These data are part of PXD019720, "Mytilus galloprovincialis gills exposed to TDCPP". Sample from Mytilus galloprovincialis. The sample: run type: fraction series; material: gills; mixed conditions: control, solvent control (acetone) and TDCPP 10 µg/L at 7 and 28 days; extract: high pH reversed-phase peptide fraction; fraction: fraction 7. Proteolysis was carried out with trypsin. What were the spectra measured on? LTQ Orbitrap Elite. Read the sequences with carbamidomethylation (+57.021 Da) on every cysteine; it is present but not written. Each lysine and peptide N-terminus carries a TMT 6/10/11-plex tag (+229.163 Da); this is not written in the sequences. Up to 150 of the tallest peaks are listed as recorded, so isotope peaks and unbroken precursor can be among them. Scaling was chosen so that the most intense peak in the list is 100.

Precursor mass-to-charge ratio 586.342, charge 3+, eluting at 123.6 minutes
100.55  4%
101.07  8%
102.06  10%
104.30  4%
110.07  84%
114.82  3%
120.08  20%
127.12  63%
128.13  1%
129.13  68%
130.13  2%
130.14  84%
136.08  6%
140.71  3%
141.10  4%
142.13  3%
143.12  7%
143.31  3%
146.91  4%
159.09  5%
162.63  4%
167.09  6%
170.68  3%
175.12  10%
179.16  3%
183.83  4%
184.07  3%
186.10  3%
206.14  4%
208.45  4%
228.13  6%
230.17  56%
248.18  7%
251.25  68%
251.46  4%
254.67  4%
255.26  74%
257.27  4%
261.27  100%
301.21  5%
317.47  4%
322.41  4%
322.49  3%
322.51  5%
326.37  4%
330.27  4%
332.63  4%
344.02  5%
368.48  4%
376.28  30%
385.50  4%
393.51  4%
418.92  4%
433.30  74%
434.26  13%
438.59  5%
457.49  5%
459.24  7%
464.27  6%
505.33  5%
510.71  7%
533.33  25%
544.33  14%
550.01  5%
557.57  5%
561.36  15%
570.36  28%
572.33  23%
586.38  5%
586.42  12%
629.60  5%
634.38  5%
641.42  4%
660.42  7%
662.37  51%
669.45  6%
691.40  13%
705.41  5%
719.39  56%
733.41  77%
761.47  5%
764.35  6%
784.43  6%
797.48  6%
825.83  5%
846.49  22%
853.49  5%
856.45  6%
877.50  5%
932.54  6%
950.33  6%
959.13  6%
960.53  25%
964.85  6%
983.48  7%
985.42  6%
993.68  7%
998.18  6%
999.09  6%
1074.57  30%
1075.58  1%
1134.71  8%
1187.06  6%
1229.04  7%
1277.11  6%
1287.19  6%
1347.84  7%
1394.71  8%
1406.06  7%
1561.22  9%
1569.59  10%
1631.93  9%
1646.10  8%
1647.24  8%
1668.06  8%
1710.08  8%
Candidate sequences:
1) GFVEALNNLHGK (confidence 0.99)
PTMs: only the fixed ones | Calculated mass: 1756.0037 Da | Cleavages seen: 10 of 11 | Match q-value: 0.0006 | Source protein: Transcription factor AP-1 (MGAL_10B092549, A0A0C5PTA6) | Protein positions: 100-111 | Neutral mass: 1756.004 Da
Peaks accounted for: {"102.06": "E immonium", "110.07": "H immonium", "120.08": "F immonium", "127.12": "reporter ion", "128.13": "reporter ion", "129.13": "reporter ion", "130.13": "reporter ion", "130.14": "reporter ion", "230.17": "whole tag", "376.28": "y1", "433.30": "y2", "434.26": "b2", "505.33": "a3", "533.33": "b3", "570.36": "y3", "634.38": "a4", "662.37": "b4", "705.41": "a5", "733.41": "b5", "797.48": "y5", "846.49": "b6", "932.54": "a7", "960.53": "b7", "1074.57": "b8", "1075.58": "b8 iso1"}